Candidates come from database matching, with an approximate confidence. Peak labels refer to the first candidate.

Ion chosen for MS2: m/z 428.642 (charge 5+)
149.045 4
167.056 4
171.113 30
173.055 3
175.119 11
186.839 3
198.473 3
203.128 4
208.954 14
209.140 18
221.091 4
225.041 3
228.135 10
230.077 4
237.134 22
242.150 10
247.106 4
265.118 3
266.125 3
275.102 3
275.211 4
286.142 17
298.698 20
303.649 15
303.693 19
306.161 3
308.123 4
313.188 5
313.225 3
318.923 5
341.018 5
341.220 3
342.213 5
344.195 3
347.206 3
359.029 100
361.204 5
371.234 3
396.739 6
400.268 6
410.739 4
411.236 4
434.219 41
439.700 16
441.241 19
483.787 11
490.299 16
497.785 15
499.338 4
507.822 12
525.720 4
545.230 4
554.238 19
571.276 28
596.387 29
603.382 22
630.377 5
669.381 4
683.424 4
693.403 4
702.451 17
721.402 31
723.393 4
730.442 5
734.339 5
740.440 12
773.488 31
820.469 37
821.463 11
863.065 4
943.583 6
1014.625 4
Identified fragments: 400.27 [y3 +RPK] | 499.34 [y4 +V] | 596.39 [y5 +P] | 298.70 [y5++] | 683.42 [y6 +S] | 342.21 [y6++] | 740.44 [y7 +G] | 237.13 [b2 +HV] | 344.20 [b6++] | 441.24 [b8++ +HG] | 497.79 [b9++ +L] | 669.38 [b6-H2O] | 209.14 [a2]
Best match: HVILSHHGLLEYGSPVRPK (very high, 99%)
Calculated monoisotopic mass: 2138.1749 Da
Matched intensity: 20%
Protein match: 3'-5' exoribonuclease YhaM family protein (IGS65_006085, A0AAX1K0H1)
Residues: 245-263
Observed mass: 2138.174 Da
Likely co-fragmented peptide: KHGIEGVVVIGGDGSYHGAMR (5+, m/z 428.62): 175.12 [y1] | 306.16 [y2] | 434.22 [y4] | 571.28 [y5] | 721.40 [b7] | 734.34 [y6] | 820.47 [b8]

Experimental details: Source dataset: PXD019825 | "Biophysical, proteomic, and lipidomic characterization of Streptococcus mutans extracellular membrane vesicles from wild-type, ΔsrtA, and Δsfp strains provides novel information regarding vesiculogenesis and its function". The sample originates from Streptococcus mutans serotype C. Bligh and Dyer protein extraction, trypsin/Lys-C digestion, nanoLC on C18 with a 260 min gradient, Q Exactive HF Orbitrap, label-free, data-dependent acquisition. The sample: material: cytoplasmic membrane; medium: Terleckyj defined medium; genotype: wild type. The digest was prepared with trypsin. Instrument = Q Exactive HF.